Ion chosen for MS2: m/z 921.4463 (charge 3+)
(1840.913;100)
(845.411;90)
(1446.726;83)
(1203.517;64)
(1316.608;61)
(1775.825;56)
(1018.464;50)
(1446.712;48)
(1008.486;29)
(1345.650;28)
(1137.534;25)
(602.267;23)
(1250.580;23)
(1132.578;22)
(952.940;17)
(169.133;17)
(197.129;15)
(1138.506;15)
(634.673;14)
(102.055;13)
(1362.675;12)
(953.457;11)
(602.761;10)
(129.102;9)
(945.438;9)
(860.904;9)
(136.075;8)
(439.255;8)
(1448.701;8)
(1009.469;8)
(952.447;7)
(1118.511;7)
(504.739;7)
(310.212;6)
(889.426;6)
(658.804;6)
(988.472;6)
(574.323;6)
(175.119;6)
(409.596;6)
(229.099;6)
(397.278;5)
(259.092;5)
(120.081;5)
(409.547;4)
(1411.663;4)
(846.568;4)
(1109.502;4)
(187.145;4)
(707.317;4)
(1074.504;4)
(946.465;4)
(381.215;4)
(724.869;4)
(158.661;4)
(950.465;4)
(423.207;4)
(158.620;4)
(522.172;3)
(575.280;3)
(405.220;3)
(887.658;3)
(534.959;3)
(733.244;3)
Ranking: {"RQFGPTEEEEIPVLEYPMQQWR": 0.90}
Modified residues: none
Monoisotopic mass: 2761.3170 Da
Precursor error: +0.0 ppm
Intensity explained: 50%
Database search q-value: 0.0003
Species: Homo sapiens
Ion assignments:
  845.411 y6
  1446.726 y11
  1203.517 b10
  1316.608 b11
  1008.486 y7
  1137.534 y8
  602.267 b10^2
  1250.580 y9
  169.133 int(PV-CO)
  197.129 int(PV)
  102.055 E immonium
  945.438 b8
  136.075 Y immonium
  439.255 int(EIPV)
  504.739 y7^2
  310.212 int(IPV)
  658.804 b11^2
  175.119 y1
  229.099 int(PM)
  259.092 int(EE)
  120.081 F immonium
  1074.504 b9
  950.465 b16-H2O^2
  423.207 y6^2

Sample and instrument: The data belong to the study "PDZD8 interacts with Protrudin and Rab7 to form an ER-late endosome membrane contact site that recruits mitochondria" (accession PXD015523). Organism(s): Homo sapiens. Sample conditions: strain: HCT116; material: cells; treatment: DSP crosslinking; extract: immunoprecipitation, on-bead tryptic digest. The protein sample was treated with trypsin for digestion. Measurements were performed with Q Exactive Plus as the instrument. Note that fragments of known charge are reported as if singly charged.